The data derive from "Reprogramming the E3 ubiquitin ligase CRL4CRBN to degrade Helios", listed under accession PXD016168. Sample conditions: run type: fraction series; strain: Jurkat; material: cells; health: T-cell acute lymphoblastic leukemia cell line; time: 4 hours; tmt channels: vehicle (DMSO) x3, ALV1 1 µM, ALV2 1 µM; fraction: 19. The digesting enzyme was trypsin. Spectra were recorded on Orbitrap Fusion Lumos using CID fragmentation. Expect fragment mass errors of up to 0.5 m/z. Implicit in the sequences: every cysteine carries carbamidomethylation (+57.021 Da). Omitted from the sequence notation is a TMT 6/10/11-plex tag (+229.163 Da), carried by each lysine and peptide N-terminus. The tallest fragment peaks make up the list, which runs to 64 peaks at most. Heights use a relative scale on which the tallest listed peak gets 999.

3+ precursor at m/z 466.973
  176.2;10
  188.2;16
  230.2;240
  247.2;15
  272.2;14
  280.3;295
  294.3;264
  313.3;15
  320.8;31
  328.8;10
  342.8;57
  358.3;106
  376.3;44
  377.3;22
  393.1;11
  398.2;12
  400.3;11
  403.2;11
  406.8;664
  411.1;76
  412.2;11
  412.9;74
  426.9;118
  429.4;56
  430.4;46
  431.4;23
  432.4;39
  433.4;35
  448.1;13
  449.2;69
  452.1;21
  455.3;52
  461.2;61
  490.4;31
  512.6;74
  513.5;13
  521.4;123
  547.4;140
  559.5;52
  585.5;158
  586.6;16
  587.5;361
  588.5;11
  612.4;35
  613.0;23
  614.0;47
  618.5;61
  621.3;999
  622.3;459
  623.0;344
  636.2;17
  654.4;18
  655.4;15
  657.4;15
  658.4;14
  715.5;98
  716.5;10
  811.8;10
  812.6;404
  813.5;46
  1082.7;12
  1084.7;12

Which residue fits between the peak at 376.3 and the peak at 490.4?
The separation is 114.1, consistent with asparagine (N) at residue mass 114.0.

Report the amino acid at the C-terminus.
K = lysine.

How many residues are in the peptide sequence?
The peptide is 7 residues long.

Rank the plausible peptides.
1) KPPAGNK: 0.99

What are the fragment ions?
* 406.8 = y6^2
* 812.6 = y6
* 587.5 = b1
* 294.3 = b1^2
* 547.4 = y3
* 426.9 = b4^2
* 358.3 = y5^2
* 715.5 = y5
* 512.6 = b6^2
* 461.2 = p-H2O^3
* 618.5 = y4
* 342.8 = b2^2
* 455.3 = b5^2
* 559.5 = a1
* 813.5 = y6 isotope
* 376.3 = y1
* 490.4 = y2
* 588.5 = b1 isotope
* 716.5 = y5 isotope

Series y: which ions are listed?
y1, y2, y3, y4, y5 and y6.

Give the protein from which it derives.
Nucleoporin p58/p45 (NUP58, Q9BVL2), residues 589 to 595.

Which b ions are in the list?
b1, b2, b4, b5 and b6.

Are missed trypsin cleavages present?
Count: 0.